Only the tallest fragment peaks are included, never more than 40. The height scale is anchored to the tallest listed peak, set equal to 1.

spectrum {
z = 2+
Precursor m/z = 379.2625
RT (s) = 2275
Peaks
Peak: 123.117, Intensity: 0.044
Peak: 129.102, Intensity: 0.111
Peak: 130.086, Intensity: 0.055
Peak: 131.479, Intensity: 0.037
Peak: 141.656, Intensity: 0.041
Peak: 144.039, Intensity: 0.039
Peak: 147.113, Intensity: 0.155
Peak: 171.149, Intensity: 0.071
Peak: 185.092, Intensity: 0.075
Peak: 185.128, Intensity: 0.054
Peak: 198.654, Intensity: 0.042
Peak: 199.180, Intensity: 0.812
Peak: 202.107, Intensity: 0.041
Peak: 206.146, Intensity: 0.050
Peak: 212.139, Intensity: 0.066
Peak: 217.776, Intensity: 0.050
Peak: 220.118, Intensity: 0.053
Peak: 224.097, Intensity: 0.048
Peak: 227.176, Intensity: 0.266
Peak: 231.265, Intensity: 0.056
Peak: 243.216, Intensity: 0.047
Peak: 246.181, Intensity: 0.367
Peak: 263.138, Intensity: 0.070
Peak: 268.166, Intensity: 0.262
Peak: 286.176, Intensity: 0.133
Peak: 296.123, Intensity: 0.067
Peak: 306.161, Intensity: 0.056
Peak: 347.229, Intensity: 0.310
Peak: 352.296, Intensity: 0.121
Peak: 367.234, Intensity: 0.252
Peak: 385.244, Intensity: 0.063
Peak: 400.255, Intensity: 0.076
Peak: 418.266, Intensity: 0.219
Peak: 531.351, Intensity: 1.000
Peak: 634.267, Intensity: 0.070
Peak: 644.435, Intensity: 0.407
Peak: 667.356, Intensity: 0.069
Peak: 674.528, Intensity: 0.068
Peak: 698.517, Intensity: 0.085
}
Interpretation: ILLATVK
P(correct): 0.99
Next best: none in contention
Modifications: none | Precursor mass error: -0.6 ppm | Explained intensity: 73% | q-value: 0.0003 | Source protein: Methionine synthase (THSYN_08520, A0A2K8U605) | Protein positions: 403-409 | Organism: Candidatus Thiodictyon | Measured neutral mass: 756.510 Da
Fragment assignments: [(531.351, "y5"), (199.180, "a2"), (644.435, "y6"), (246.181, "y2"), (347.229, "y3"), (227.176, "b2"), (268.166, "internal LAT-H2O"), (418.266, "y4"), (147.113, "y1"), (286.176, "internal LAT"), (129.102, "y1-H2O"), (400.255, "y4-H2O"), (385.244, "internal LATV"), (130.086, "y1-NH3"), (185.128, "internal LA")]

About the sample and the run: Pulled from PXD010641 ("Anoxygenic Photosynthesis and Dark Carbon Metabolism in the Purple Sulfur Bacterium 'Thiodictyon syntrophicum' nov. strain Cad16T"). Source organism: Candidatus Thiodictyon syntrophicum str. Cad16. Conditions of this sample: strain: Cad16T; genome: GCA_002813775.1; material: cells from in situ dialysis bag culture; medium: autotrophic Pfennig's medium II; setting: Lake Cadagno chemocline, in situ. The protease used was trypsin. Acquired on Q Exactive with HCD.